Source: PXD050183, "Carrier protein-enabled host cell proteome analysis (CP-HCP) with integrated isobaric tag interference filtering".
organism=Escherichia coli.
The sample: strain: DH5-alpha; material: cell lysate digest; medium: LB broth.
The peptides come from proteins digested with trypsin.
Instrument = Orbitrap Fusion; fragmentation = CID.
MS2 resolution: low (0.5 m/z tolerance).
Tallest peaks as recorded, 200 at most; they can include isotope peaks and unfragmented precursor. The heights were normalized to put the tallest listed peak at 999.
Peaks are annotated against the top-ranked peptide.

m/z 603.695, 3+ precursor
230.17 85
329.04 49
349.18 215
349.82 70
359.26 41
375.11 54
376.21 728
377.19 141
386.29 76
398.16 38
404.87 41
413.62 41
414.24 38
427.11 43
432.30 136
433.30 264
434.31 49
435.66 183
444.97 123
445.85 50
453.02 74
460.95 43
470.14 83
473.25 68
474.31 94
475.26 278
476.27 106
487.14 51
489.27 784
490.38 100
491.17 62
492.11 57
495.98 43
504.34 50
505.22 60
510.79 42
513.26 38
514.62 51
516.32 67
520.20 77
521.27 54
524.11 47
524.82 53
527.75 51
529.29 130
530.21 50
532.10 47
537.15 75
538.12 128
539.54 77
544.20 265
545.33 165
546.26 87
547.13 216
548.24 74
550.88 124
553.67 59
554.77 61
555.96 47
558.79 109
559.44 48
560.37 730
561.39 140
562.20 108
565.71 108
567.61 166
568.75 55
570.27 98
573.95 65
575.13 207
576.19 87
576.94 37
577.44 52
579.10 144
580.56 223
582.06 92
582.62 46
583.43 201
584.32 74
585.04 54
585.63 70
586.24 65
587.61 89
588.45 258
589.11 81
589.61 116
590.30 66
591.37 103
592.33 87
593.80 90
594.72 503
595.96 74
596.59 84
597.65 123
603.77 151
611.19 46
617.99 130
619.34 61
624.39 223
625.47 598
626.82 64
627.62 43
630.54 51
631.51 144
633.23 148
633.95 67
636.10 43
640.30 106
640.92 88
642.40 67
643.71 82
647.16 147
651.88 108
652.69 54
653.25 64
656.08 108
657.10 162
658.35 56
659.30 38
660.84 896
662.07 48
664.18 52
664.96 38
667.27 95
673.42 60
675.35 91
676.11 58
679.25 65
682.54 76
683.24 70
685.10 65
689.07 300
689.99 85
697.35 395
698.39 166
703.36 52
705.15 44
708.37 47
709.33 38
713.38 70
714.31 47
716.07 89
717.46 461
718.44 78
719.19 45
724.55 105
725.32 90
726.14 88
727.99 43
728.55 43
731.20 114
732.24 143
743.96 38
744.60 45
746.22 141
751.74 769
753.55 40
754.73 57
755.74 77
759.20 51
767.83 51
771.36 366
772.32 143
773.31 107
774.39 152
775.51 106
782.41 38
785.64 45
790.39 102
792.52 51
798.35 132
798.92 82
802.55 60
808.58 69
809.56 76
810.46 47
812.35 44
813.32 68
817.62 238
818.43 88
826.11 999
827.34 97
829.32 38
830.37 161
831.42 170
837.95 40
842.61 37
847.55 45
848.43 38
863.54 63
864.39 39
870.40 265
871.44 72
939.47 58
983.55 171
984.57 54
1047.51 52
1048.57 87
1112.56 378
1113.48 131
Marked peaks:
mz,ion
376.21,y(1)
377.19,y(1) isotope
435.66,b(7)++
470.14,y(6)++
489.27,y(2)
490.38,y(2) isotope
544.20,b(4)
560.37,y(3)
561.39,y(3) isotope
625.47,b(10)++
633.23,y(9)++
660.84,b(11)++
697.35,y(4)
698.39,y(4) isotope
717.46,b(12)++
771.36,b(6)
772.32,b(6) isotope
870.40,b(7)
871.44,b(7) isotope
939.47,y(6)
983.55,b(8)
984.57,b(8) isotope
1112.56,b(9)
1113.48,b(9) isotope
Top hit: (tmt)-AGADINVLEHALK(tmt)
Est. probability: 99%
Alternative assignments: none close
PTMs: a TMT 6/10/11-plex tag on the N-terminus and a TMT 6/10/11-plex tag on K13; Chemical formula: C75[13C]8H139N19[15N]2O23; Monoisotopic mass: 1808.0562 Da; Share of listed intensity explained: 30%; Bond coverage: 8 of 12; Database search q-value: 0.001; Protein match: tRNA-dihydrouridine(20/20a) synthase (dusA, Q8X5V6); Residues: 327-339; Species: Escherichia coli; Neutral mass: 1808.063 Da; Order taken from the database: A1-D4, I5-N6